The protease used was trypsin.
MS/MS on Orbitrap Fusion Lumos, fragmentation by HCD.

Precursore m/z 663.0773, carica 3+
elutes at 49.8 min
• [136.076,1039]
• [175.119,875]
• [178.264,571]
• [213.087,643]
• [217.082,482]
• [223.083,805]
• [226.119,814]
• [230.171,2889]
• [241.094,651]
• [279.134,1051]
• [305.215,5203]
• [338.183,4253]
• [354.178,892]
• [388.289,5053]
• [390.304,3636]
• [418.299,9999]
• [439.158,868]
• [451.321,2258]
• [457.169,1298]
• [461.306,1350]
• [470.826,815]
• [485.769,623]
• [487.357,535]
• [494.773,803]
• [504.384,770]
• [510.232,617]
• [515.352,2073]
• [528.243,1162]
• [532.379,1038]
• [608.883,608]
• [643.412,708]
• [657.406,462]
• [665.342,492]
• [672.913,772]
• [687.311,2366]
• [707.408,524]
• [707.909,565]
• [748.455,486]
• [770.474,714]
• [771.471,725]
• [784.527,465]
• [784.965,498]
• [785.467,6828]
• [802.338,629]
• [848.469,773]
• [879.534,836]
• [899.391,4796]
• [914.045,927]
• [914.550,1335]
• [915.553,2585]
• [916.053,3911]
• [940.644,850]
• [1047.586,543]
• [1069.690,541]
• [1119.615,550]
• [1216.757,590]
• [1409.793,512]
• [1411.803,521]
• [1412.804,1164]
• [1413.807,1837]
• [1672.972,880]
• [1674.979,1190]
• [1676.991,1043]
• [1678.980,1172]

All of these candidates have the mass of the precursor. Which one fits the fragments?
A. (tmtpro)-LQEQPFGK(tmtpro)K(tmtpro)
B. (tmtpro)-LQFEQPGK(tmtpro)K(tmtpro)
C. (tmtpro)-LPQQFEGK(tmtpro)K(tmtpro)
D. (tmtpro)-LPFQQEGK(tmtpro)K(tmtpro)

C, which is (tmtpro)-LPQQFEGK(tmtpro)K(tmtpro). Count of matched b and y ions: 6 for A, 6 for B, 13 for C and 8 for D.

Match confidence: 99%
Peak assignments: [(451.321, "y_1"), (940.644, "y_3"), (470.826, "y_3^2"), (1069.690, "y_4"), (1216.757, "y_5"), (608.883, "y_5^2"), (672.913, "y_6^2"), (785.467, "y_8^2"), (418.299, "b_1"), (515.352, "b_2"), (643.412, "b_3"), (771.471, "b_4"), (1047.586, "b_6"), (390.304, "a_1"), (487.357, "a_2"), (657.406, "parent-NH3^3"), (354.178, "int PQQ"), (687.311, "int PQQFEG"), (305.215, "cleaved tag")]